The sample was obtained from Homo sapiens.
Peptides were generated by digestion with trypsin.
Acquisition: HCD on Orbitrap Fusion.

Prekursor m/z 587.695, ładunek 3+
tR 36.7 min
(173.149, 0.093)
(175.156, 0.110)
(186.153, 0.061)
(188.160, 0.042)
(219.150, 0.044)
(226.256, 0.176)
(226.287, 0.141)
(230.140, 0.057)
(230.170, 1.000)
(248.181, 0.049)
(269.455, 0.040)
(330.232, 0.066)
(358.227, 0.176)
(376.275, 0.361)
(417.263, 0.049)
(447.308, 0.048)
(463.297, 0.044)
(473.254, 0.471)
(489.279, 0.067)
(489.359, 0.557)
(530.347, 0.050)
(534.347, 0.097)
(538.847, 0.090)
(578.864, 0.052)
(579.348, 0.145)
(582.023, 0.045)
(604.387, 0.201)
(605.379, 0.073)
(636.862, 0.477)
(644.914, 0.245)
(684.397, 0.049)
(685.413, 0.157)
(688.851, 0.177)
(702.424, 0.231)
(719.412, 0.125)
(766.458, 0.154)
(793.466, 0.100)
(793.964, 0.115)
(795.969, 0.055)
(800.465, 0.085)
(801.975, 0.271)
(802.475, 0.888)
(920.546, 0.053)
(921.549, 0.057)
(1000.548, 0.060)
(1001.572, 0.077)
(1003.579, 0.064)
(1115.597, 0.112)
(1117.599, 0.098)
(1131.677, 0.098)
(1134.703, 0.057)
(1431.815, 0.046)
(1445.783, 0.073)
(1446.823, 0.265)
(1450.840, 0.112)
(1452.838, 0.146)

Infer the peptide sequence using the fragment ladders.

Given a precursor m/z of 587.695 and a charge of 3+, the neutral mass equals 1760.063 Da.

With water plus a proton (19.018) as the starting point, the y ladder from the C-terminus reads:
y1 376.275: +357.257 = K(+229.16)
y2 489.359: +113.084 = L/I
y3 604.387: +115.028 = D
y4 719.412: +115.025 = D
From the last y ion up to MH+: 1041.66 = a stretch of undetermined residues

b series, read from the N-terminus, starting from a proton (1.007):
b1 358.227: +357.220 = Q with the terminal +229.16
b2 473.254: +115.027 = D
b4 685.413: +212.159 = a gap (could be L/I + V, in either order)

The complement of y 719.412 lies 357.25 from b 685.413: K(+229.16)

So far the sequence reads (+229.16)-QD[212.159]K(+229.16)DDLK(+229.16), with masses in place of the unread parts. Mass does not tell L from I, so L stands for either.

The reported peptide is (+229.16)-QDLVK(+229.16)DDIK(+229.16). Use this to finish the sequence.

LV accounts for the 212.159 gap (calc. 212.152).
The peptide's calculated mass is 1760.065 Da.

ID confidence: 0.99
Marked peaks:
tag ion: 230.170
a1: 330.232
b1: 358.227
y1: 376.275
b2: 473.254
y2: 489.359
b6 2+: 579.348
prec-NH3 3+: 582.023
y3: 604.387
b7 2+: 636.862
y7 2+: 644.914
b8-H2O 2+: 684.397
b4: 685.413
y8 2+: 702.424
y4: 719.412